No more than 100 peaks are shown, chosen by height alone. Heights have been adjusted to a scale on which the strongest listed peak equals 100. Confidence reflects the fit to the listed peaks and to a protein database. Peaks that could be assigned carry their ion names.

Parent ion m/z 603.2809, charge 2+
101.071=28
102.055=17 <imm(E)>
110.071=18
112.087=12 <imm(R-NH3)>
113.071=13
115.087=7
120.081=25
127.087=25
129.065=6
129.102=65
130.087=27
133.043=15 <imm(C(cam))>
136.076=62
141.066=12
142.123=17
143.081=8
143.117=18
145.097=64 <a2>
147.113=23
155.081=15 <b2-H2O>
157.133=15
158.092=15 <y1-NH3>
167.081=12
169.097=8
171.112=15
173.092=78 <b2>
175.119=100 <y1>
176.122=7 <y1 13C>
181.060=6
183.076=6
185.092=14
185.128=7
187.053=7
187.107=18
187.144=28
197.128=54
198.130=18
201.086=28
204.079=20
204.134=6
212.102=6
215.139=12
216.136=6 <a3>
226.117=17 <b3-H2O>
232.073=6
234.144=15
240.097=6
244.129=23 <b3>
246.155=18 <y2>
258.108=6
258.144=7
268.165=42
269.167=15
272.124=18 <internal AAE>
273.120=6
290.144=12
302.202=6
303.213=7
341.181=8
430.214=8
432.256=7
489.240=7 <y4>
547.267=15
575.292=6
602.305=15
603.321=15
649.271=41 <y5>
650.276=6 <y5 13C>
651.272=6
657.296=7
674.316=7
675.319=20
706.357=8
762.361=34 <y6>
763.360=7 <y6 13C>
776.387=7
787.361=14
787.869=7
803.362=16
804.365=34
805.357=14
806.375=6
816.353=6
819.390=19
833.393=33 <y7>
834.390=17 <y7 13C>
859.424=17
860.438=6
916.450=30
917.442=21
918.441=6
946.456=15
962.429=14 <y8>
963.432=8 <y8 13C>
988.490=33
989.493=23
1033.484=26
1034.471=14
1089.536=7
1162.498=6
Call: TAAEAIC[Carbamidomethyl]NEAR
Est. probability: 99%
Close rivals: -
Mods: carbamidomethylation on C7; Monoisotopic mass: 1204.5506 Da; Matched intensity: 32%; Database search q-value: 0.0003; From protein: PPM-type phosphatase domain-containing protein (PHATRDRAFT_50148, B7GD42); Residues: 344-354; Observed mass: 1204.547 Da; Order not fixed by the main ion series: T1-A2, N8-E9

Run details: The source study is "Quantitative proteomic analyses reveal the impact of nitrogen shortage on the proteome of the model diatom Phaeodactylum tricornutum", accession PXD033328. Source species: Phaeodactylum tricornutum. Experimental condition: strain: Pt1 CCMP2561; material: cells; time: 7 days. The protease used was trypsin. Mass spectrometer Q Exactive HF, fragmentation HCD.